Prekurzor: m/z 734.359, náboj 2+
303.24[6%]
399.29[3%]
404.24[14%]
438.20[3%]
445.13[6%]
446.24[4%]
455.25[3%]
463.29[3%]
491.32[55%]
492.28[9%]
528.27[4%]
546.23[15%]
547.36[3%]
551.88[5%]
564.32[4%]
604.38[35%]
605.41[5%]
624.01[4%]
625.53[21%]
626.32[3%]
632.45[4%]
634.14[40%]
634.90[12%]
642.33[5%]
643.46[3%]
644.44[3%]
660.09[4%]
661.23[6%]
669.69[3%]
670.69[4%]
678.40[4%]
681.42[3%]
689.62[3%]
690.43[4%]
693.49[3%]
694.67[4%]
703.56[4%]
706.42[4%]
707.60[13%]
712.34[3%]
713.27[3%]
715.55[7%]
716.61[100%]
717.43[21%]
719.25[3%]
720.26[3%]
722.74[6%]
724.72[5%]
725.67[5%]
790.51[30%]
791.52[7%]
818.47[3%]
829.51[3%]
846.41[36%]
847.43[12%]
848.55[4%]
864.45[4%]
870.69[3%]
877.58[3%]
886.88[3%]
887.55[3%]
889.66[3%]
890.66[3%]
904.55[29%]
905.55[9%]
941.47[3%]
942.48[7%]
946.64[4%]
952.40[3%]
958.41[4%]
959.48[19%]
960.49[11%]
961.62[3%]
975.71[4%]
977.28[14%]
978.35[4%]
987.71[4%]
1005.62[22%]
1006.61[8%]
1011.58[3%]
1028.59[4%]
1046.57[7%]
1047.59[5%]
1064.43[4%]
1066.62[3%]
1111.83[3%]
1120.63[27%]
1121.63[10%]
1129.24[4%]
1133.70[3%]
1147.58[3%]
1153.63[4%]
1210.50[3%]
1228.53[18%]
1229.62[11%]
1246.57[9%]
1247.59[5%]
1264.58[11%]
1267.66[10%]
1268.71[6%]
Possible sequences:
1. EAFDTNWLSTVGK [0.99]
PTMs: none
Calculated monoisotopic mass: 1466.7042 Da
Share of listed intensity explained: 55%
Bond coverage: 10 of 12
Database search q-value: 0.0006
Protein: dTDP-4-amino-4,6-dideoxygalactose transaminase (SAMN02745229_01351, A0A1M5XVH6)
Protein's organism: Butyrivibrio fibrisolvens
Precursor neutral mass: 1466.703 Da
Residues whose order the peaks leave open: E1-A2, G12-K13
Identified fragments: y3 303.24 | y4 404.24 | b4-H2O 445.13 | b4 463.29 | y5 491.32 | y5 isotope 492.28 | b5-H2O 546.23 | b5-H2O isotope 547.36 | b5 564.32 | y6 604.38 | y6 isotope 605.41 | y11-H2O²⁺ 625.53 | y11²⁺ 634.14 | b6-NH3 661.23 | b6 678.40 | y7 790.51 | y7 isotope 791.52 | b7-H2O 846.41 | b7-H2O isotope 847.43 | b7 864.45 | y8 904.55 | y8 isotope 905.55 | b8-H2O 959.48 | y9 1005.62 | y9 isotope 1006.61 | b9-H2O 1046.57 | b9-H2O isotope 1047.59 | b9 1064.43 | y10 1120.63 | y10 isotope 1121.63 | b10-H2O 1147.58 | b11-H2O 1246.57 | b11 1264.58 | y11 1267.66 | y11 isotope 1268.71

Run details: Sample conditions: medium: YCFA medium. The protease used was trypsin. Fragmentation technique: CID. Fragments were measured at unit resolution, so match them within 0.5 m/z.